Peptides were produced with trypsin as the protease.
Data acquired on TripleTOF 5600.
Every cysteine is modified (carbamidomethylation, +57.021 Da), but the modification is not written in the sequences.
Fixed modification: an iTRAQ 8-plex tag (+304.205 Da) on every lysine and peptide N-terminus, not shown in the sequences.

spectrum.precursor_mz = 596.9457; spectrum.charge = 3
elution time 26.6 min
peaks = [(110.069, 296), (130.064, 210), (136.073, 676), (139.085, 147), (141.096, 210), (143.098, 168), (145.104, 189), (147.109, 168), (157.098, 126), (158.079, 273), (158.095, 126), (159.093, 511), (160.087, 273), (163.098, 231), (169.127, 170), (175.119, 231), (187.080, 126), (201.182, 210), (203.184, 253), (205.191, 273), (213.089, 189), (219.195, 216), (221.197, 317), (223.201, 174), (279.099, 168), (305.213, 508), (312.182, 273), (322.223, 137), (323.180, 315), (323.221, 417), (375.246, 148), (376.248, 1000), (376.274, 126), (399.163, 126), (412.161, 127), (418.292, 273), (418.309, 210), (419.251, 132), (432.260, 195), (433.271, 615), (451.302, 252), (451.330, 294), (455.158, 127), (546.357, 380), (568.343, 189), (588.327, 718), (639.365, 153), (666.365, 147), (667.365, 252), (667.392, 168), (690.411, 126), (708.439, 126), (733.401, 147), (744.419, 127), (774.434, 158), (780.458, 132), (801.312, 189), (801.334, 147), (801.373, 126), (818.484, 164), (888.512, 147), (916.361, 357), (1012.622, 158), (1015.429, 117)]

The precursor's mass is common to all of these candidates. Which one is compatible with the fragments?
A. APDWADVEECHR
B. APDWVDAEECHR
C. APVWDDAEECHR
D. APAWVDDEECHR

Answer: B
b and y ions with a match: 5 for A, 7 for B, 5 for C and 3 for D.

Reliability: firm
Annotation: 110.069: immonium H, 158.095: y1-17, 159.093: immonium W, 175.119: y1, 305.213: whole tag, 312.182: y2, 376.248: b1, 588.327: b3, 801.334: y6, 916.361: y7, 1015.429: y8